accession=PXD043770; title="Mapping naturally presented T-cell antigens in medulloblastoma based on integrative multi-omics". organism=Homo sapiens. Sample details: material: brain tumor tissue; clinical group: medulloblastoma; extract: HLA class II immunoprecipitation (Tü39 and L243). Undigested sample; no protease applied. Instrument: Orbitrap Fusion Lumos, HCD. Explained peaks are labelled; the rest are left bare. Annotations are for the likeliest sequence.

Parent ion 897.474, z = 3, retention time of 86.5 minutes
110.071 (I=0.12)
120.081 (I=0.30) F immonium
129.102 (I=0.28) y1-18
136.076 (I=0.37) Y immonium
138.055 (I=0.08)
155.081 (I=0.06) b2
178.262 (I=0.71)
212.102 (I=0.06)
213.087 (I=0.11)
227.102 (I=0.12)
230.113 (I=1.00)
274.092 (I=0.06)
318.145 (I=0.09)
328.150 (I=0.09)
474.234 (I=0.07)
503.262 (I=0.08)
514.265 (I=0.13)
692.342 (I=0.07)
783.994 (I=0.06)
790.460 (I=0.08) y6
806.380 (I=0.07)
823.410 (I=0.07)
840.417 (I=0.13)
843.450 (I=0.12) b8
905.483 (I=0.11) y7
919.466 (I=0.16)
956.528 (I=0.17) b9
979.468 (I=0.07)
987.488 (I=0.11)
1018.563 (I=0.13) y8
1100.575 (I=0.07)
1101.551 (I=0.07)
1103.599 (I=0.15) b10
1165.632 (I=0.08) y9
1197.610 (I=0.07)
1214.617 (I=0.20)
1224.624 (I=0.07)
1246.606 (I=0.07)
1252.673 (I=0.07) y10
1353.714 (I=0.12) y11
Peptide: GPRNVVYGIFYATSFLDLYRNPK - 90%
Cleavages seen: 10 of 22 | From protein: Sortilin-related receptor (SORL1, Q92673) | Neutral mass: 2689.400 Da